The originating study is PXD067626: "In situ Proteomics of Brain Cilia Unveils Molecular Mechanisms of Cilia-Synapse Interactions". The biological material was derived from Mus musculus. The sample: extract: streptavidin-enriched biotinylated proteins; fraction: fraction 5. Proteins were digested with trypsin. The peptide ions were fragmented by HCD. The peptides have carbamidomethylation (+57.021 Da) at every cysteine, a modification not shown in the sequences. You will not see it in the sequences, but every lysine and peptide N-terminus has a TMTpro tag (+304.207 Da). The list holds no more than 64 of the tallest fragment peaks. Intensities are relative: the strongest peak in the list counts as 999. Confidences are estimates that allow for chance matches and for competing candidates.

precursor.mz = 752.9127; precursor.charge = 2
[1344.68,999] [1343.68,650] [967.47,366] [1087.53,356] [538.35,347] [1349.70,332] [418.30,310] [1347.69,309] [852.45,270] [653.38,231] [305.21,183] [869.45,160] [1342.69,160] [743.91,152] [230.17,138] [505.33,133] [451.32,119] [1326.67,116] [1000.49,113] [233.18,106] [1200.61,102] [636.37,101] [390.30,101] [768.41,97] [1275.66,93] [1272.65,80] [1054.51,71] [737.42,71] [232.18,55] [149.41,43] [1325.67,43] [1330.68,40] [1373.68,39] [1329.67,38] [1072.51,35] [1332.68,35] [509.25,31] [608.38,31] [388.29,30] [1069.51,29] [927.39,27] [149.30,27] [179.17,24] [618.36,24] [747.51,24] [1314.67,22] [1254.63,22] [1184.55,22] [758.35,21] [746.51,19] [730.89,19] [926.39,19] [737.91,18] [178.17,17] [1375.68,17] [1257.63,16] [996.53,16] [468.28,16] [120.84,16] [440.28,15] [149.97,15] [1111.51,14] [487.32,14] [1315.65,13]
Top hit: LSMTDDSK [99%]
Mods: only the fixed ones
Elemental formula: C51[13C]14H111N11[15N]4O22S
Precursor mass error: +0.6 ppm
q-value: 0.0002
Measured neutral mass: 1503.811 Da
Annotation: 305.21 whole tag, 390.30 a1+, 418.30 b1+, 451.32 y1+, 487.32 b2-H2O+, 505.33 b2+, 538.35 y2+, 608.38 a3+, 618.36 b3-H2O+, 636.37 b3+, 653.38 y3+, 737.42 b4+, 743.91 precursor-H2O++, 768.41 y4+, 852.45 b5+, 869.45 y5+, 967.47 b6+, 1000.49 y6+, 1054.51 b7+, 1069.51 y7-H2O+, 1087.53 y7+